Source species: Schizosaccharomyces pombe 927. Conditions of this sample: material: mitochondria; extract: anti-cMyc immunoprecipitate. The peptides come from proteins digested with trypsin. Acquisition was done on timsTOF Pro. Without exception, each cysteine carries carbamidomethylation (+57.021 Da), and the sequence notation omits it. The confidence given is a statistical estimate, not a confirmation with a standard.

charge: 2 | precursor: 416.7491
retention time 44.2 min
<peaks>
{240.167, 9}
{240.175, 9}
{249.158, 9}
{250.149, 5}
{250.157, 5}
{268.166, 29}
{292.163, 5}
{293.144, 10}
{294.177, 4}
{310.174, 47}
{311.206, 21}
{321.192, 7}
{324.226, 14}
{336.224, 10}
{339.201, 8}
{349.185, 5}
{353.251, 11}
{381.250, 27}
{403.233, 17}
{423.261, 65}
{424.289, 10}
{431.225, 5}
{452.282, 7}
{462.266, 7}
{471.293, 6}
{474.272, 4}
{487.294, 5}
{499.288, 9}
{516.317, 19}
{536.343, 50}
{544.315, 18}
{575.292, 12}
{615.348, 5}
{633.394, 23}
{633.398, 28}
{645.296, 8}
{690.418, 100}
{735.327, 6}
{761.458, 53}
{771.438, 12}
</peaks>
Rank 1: AAGPILYK, almost certain
Mods: none
Chemical formula: C40H65N9O10
Error: -2.2 ppm
Share of listed intensity explained: 61%
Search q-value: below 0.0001
Source protein: Dolichyl-diphosphooligosaccharide--protein glycosyltransferase subunit wbp1 (wbp1, O59866)
Species: Schizosaccharomyces pombe
Order taken from the database: Y7-K8
Peak identities:
* 268.17 = internal GPI
* 292.16 = y2-H2O
* 310.17 = y2
* 324.23 = internal PIL
* 339.20 = internal AGPI
* 381.25 = internal GPIL
* 423.26 = y3
* 487.29 = internal PILY
* 536.34 = y4
* 633.40 = y5
* 690.42 = y6
* 761.46 = y7